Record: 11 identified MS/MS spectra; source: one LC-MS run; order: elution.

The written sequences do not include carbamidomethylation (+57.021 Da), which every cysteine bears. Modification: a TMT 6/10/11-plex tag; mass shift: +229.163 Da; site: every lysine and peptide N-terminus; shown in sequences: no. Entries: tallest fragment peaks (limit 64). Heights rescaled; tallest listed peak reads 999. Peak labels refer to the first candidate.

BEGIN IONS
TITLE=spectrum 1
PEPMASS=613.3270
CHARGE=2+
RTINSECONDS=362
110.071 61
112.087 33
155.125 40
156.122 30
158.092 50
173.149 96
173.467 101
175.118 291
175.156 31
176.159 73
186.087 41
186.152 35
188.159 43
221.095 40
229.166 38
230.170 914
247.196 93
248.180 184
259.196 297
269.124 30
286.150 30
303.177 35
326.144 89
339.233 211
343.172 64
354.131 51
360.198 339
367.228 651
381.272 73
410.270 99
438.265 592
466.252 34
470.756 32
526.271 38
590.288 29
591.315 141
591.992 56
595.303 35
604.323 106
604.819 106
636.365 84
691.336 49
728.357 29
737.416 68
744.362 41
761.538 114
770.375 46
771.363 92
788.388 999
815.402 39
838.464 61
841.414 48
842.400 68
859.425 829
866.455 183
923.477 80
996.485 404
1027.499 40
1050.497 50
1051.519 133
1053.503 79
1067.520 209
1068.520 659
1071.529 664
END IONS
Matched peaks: y1 = 175.118; y2 = 303.177; y3 = 360.198; y5 = 590.288; y6 = 691.336; y7 = 788.388; y8 = 859.425; b1 = 367.228; b2 = 438.265; b4 = 636.365; b5 = 737.416; b6 = 866.455; b7 = 923.477; b8++ = 526.271; y1-NH3 = 158.092; y2-NH3 = 286.150; y3-NH3 = 343.172; y7-H2O = 770.375; y7-NH3 = 771.363; y8-H2O = 841.414; y8-NH3 = 842.400; a1 = 339.233; a2 = 410.270; a6 = 838.464; parent-H2O++ = 604.323; parent-NH3++ = 604.819; internal-GQ = 186.087; immonium H = 110.071; immonium R-NH3 = 112.087; intact tag = 230.170
Candidate: HAPTTEGQR, high

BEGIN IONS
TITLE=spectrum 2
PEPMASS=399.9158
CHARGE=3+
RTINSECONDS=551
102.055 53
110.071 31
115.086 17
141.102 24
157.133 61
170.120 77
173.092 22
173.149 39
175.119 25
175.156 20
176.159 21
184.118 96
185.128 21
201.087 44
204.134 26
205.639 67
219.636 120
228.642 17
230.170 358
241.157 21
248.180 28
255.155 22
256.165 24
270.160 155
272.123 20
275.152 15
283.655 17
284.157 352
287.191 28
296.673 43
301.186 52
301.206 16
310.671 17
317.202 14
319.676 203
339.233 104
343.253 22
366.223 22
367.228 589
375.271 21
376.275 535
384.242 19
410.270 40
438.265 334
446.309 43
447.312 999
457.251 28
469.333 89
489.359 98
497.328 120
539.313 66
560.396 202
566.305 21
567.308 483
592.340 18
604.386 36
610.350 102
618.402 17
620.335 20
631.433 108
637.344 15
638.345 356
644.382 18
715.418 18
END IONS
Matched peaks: y1 = 376.275; y2 = 447.312; y3 = 560.396; y4 = 631.433; b1 = 367.228; b1++ = 184.118; b2 = 438.265; b2++ = 219.636; b3 = 567.308; b3++ = 284.157; b4 = 638.345; b4++ = 319.676; b3-H2O++ = 275.152; b4-H2O = 620.335; b4-H2O++ = 310.671; a1 = 339.233; a2 = 410.270; a3 = 539.313; a4 = 610.350; internal-AL-CO = 157.133; internal-AE-CO = 173.092; internal-AL = 185.128; internal-AE = 201.087; internal-ALA = 256.165; internal-AEA = 272.123; immonium E = 102.055; immonium H = 110.071; intact tag = 230.170
Candidate: HAEALAK, high

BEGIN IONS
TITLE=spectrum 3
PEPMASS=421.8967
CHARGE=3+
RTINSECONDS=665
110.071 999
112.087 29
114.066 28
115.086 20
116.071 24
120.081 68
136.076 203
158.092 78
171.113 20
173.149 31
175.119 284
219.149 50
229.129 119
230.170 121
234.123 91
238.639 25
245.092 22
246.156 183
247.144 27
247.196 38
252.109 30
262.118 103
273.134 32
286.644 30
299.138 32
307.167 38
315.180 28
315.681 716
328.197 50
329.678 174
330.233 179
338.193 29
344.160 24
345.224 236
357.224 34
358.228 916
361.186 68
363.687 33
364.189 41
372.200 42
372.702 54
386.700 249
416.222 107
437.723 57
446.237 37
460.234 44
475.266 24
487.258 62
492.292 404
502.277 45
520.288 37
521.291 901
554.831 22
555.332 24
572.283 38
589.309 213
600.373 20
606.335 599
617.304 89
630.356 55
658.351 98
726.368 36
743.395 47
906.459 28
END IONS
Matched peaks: y1 = 175.119; y2 = 246.156; y3 = 345.224; y4 = 492.292; y5 = 606.335; y6 = 743.395; y6++ = 372.200; y7 = 906.459; b1 = 358.228; b2 = 521.291; b3 = 658.351; b3++ = 329.678; b4++ = 386.700; b5++ = 460.234; y1-NH3 = 158.092; y2-NH3 = 229.129; y3-NH3 = 328.197; y4-NH3 = 475.266; y5-NH3 = 589.309; y6-NH3 = 726.368; y6-NH3++ = 363.687; a1 = 330.233; a3 = 630.356; parent-NH3+++ = 416.222; internal-VA = 171.113; internal-FV-CO = 219.149; internal-NF-CO = 234.123; internal-FV = 247.144; internal-HN = 252.109; internal-NF = 262.118; internal-NFV = 361.186; immonium H = 110.071; immonium R-NH3 = 112.087; immonium F = 120.081; immonium Y = 136.076; intact tag = 230.170
Candidate: QYHNFVAR, high

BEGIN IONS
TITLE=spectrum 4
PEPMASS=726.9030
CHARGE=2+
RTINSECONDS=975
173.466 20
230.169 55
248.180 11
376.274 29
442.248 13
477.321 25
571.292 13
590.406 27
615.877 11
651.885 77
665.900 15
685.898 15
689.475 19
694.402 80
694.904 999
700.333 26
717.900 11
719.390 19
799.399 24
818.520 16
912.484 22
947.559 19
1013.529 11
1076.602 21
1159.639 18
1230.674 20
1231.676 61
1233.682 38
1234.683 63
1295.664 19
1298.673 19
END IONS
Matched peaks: y1 = 376.274; y2 = 477.321; y3 = 590.406; y4 = 689.475; y5 = 818.520; y6 = 947.559; y7 = 1076.602; b2-CH4SO = 442.248; b3-CH4SO = 571.292; b4-CH4SO = 700.333; b5-CH4SO = 799.399; b6-CH4SO = 912.484; b7-CH4SO = 1013.529; parent-CH4SO++ = 694.904; parent-H2O++ = 717.900; intact tag = 230.169
Candidate: M[+15.9949]EEEVLTK, fairly high

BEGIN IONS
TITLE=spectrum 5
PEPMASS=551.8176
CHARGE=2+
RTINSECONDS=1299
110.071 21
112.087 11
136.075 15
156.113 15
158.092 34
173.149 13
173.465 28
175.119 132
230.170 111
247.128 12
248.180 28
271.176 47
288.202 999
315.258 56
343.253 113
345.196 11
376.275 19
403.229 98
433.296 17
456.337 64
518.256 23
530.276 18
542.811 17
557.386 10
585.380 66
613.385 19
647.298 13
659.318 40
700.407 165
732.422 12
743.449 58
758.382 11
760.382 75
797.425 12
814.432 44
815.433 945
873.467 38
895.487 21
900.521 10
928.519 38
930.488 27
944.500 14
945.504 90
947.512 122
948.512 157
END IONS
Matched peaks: y1 = 175.119; y2 = 288.202; y3 = 403.229; y4 = 518.256; y5 = 647.298; y6 = 760.382; b1 = 343.253; b2 = 456.337; b3 = 585.380; b4 = 700.407; b5 = 815.433; b6 = 928.519; y1-NH3 = 158.092; y2-NH3 = 271.176; b5-H2O = 797.425; a1 = 315.258; a3 = 557.386; a6 = 900.521; parent-H2O++ = 542.811; immonium R-NH3 = 112.087; intact tag = 230.170
Candidate: ILEDDLR, high

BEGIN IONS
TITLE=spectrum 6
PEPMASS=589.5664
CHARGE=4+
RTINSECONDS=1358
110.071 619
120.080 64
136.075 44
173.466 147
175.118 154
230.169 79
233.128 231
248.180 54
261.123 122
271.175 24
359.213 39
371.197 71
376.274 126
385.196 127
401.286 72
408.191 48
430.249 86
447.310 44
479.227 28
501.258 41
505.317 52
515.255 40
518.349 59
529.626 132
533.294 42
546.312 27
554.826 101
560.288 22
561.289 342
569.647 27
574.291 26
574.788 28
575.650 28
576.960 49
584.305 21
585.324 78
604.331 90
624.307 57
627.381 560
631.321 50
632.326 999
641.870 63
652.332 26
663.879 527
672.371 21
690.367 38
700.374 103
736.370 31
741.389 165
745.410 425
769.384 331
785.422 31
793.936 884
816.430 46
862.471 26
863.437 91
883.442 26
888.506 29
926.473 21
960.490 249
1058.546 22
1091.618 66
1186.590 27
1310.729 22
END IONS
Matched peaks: y1 = 175.118; y3 = 401.286; y5 = 627.381; y9++ = 554.826; y11++ = 663.879; y12++ = 745.410; y13++ = 793.936; y13+++ = 529.626; y14++ = 862.471; b1 = 359.213; b2 = 430.249; b3 = 561.289; b4 = 632.326; b5 = 769.384; b5++ = 385.196; b7++ = 515.255; b9++ = 624.307; b13+++ = 576.960; b15+++ = 652.332; y2-NH3 = 271.175; y9-NH3 = 1091.618; y9-NH3++ = 546.312; y13-NH3++ = 785.422; a3 = 533.294; a4 = 604.331; a5 = 741.389; internal-PY-CO = 233.128; internal-PY = 261.123; internal-PYF = 408.191; internal-PYFA = 479.227; immonium H = 110.071; immonium F = 120.080; immonium Y = 136.075; intact tag = 230.169
Candidate: EAMAHPYFAPIRDPEILR, high

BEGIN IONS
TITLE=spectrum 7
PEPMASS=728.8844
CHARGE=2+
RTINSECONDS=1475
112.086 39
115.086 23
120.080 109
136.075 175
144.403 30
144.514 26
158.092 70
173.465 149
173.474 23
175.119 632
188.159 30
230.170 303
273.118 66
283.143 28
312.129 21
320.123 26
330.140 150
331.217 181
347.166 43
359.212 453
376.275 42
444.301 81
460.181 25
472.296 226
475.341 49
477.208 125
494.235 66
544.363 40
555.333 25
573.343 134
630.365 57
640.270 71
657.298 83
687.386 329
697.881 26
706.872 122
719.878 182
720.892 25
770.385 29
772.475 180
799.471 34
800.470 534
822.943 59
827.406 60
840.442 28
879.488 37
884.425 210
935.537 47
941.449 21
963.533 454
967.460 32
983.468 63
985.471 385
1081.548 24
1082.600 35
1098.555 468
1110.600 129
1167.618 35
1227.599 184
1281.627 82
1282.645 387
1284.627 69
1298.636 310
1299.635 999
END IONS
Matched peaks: y1 = 175.119; y3 = 347.166; y4 = 494.235; y5 = 657.298; y6 = 770.385; y7 = 827.406; y8 = 884.425; y9 = 985.471; y10 = 1098.555; b1 = 359.212; b2 = 472.296; b3 = 573.343; b4 = 630.365; b5 = 687.386; b6 = 800.470; b7 = 963.533; b8 = 1110.600; b9 = 1167.618; b10 = 1282.645; y1-NH3 = 158.092; y2-NH3 = 273.118; y3-NH3 = 330.140; y4-NH3 = 477.208; y5-NH3 = 640.270; y9-H2O = 967.460; b3-H2O = 555.333; a1 = 331.217; a2 = 444.301; a6 = 772.475; a7 = 935.537; a8 = 1082.600; parent-H2O++ = 719.878; internal-FGD = 320.123; immonium R-NH3 = 112.086; immonium F = 120.080; immonium Y = 136.075; intact tag = 230.170
Candidate: ELTGGIYFGDR, high

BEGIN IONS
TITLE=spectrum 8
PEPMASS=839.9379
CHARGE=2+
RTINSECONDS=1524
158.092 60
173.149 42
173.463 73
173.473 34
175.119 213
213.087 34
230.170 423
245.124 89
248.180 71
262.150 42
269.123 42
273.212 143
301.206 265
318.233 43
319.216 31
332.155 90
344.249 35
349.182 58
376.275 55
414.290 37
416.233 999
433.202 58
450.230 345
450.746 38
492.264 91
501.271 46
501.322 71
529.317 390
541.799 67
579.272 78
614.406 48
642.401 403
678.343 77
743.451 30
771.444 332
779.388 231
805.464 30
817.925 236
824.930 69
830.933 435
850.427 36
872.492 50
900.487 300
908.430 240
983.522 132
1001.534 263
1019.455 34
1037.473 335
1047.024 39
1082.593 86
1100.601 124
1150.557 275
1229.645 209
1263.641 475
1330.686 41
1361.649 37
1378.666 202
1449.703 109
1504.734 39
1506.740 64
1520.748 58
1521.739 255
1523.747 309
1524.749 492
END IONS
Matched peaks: y1 = 175.119; y2 = 262.150; y3 = 349.182; y4 = 450.230; y5 = 579.272; y6 = 678.343; y7 = 779.388; y8 = 908.430; y9 = 1037.473; y10 = 1150.557; y11 = 1263.641; y12 = 1378.666; b1 = 301.206; b2 = 416.233; b3 = 529.317; b4 = 642.401; b5 = 771.444; b6 = 900.487; b7 = 1001.534; b8 = 1100.601; b9 = 1229.645; b10 = 1330.686; y1-NH3 = 158.092; y2-NH3 = 245.124; y3-NH3 = 332.155; y4-NH3 = 433.202; y9-H2O = 1019.455; y12-NH3 = 1361.649; b7-H2O = 983.522; b8-H2O = 1082.593; a1 = 273.212; a3 = 501.322; a4 = 614.406; a5 = 743.451; a6 = 872.492; parent-H2O++ = 830.933; intact tag = 230.170
Candidate: ADLIEETVETSSR, high

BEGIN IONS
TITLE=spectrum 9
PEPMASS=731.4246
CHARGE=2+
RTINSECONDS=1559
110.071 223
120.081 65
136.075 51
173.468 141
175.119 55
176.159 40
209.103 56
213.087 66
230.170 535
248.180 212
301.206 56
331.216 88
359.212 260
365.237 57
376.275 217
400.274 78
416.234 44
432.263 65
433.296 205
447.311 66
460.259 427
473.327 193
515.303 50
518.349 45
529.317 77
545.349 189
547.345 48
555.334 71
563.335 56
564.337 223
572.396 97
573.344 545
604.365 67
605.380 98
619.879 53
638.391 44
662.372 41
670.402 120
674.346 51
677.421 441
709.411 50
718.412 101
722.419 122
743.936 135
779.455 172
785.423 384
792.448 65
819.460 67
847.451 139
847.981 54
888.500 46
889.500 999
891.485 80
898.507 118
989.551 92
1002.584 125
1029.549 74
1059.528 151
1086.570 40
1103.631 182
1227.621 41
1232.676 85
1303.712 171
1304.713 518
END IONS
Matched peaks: y1 = 376.275; y2 = 433.296; y3 = 564.337; y4 = 677.421; y5 = 792.448; y6 = 889.500; y7 = 1002.584; y8 = 1103.631; b1 = 359.212; b2 = 460.259; b3 = 573.344; b4 = 670.402; b5 = 785.423; b6 = 898.507; b7 = 1029.549; b8 = 1086.570; b3-H2O = 555.334; a1 = 331.216; a2 = 432.263; a3 = 545.349; parent-H2O++ = 722.419; internal-PD = 213.087; intact tag = 230.170
Candidate: ETLPDIMGK, high

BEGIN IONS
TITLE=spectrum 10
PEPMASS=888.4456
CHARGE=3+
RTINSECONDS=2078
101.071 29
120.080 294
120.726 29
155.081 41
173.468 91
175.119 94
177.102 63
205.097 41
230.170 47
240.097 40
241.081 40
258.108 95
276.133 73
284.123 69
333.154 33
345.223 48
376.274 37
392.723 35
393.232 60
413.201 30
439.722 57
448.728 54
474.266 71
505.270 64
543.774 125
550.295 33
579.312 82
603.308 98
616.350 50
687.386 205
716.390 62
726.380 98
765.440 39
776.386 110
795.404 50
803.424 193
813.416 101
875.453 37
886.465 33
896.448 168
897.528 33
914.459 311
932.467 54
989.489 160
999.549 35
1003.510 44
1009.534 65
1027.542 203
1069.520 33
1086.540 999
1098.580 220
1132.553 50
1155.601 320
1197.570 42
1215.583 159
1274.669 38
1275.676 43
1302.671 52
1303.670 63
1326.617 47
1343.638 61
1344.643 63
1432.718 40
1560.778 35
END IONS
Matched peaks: y1 = 175.119; y6 = 776.386; y7 = 875.453; y8 = 1003.510; y9 = 1132.553; b4 = 616.350; b5 = 687.386; b7 = 897.528; b12 = 1432.718; immonium Q = 101.071; immonium F = 120.080; intact tag = 230.170
Candidate: AVSEAPLSDAFDVEQVGMWLNR, fairly high

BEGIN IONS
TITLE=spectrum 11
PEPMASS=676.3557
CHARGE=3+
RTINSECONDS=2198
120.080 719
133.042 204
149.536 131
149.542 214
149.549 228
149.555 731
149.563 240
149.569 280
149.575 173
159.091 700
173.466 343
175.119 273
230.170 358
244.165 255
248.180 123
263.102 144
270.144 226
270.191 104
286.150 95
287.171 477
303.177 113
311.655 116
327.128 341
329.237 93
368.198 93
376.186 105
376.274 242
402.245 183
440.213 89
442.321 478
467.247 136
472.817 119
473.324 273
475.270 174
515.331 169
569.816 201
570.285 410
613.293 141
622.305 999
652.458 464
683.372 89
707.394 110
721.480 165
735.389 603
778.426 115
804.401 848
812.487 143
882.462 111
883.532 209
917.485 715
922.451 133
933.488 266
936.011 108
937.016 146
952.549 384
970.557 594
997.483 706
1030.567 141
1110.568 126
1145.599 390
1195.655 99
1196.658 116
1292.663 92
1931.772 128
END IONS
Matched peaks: y1 = 175.119; y2 = 303.177; y3 = 402.245; y4 = 515.331; y6 = 804.401; y7 = 917.485; y8 = 1030.567; y9 = 1145.599; y10 = 1292.663; b3 = 475.270; b4 = 622.305; b5 = 735.389; b6 = 882.462; b7 = 997.483; b8 = 1110.568; y2-NH3 = 286.150; b7-CH4SO = 933.488; a5 = 707.394; internal-IFD = 376.186; immonium F = 120.080; immonium C(cam) = 133.042; intact tag = 230.170
Candidate: TSGM[+15.9949]IFDILECLVQR, high

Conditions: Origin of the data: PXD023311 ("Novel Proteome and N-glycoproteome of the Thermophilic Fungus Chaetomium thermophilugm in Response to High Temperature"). Taxon: Thermochaetoides thermophila. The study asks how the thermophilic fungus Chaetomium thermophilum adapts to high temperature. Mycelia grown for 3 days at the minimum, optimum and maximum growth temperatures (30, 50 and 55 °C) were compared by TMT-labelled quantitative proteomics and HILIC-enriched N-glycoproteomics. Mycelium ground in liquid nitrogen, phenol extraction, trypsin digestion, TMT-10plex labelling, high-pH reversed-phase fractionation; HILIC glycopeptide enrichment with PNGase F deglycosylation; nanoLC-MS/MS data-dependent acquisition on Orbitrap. Sample details: strain: CGMCC 3.17990; material: mycelium; medium: CCM medium; time: 3 days growth; temperature: 30, 50 and 55 °C mixed in one TMT set; fraction: 1. The digestion used trypsin. Mass spectrometer Q Exactive Plus, fragmentation HCD.